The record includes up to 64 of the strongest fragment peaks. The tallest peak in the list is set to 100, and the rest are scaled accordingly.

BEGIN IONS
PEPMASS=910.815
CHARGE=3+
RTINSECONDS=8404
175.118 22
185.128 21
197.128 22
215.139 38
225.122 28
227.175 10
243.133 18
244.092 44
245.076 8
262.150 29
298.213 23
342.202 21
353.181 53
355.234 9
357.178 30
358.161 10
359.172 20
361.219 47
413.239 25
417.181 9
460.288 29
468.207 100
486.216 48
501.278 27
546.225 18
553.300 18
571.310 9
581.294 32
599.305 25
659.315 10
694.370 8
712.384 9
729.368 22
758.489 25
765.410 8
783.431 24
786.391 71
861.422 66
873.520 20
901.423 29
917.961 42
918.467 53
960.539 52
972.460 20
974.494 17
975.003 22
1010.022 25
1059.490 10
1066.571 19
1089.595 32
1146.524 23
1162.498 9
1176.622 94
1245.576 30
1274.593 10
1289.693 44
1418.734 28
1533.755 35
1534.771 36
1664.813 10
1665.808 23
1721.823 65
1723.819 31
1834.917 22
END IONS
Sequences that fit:
1. ELQDIIAILGMDELSESDK(+57.02)LVVSR - 75%
2. anything else - 25%
Neutral mass: 2729.423 Da
Annotation: y1 +R = 175.118 | y2 +S = 262.150 | y3 +V = 361.219 | y4 +V = 460.288 | y6 +K(+57.02)L = 758.489 | y7 +D = 873.520 | y8 +S = 960.539 | y9 +E = 1089.595 | y10 +S = 1176.622 | y11 +L = 1289.693 | y12 +E = 1418.734 | y13 +D = 1533.755 | y14 +M = 1664.813 | y15 +G = 1721.823 | y15(2+) = 861.422 | y16 +L = 1834.917 | y16(2+) = 917.961 | y17(2+) +I = 974.494 | y18(2+) +A = 1010.022 | y19(2+) +I = 1066.571 | b2 +EL = 243.133 | b4 +QD = 486.216 | b5 +I = 599.305 | b6 +I = 712.384 | b7 +A = 783.431 | b2-H2O = 225.122 | b3-H2O = 353.181 | b4-H2O = 468.207 | b5-H2O = 581.294 | b6-H2O = 694.370 | b7-H2O = 765.410 | a2 = 215.139 | a5 = 571.310 | int IA = 185.128 | int II = 227.175 | int QD = 244.092 | int DE = 245.076 | int IIA = 298.213 | int DII = 342.202 | int AILG = 355.234 | int LQD = 357.178 | int DEL = 358.161 | int DIIA = 413.239 | int LGMD = 417.181 | y16(2+) 13C = 918.467 | y17(2+) 13C = 975.003 | y13 13C = 1534.771

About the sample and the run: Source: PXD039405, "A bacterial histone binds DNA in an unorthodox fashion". The sample: organism: Bdellovibrio bacteriovorus; material: cells; extract: whole cell extract; method: Q Exactive, HCD, 120 min gradient. Digestion protease: trypsin. Method used for fragmentation: HCD.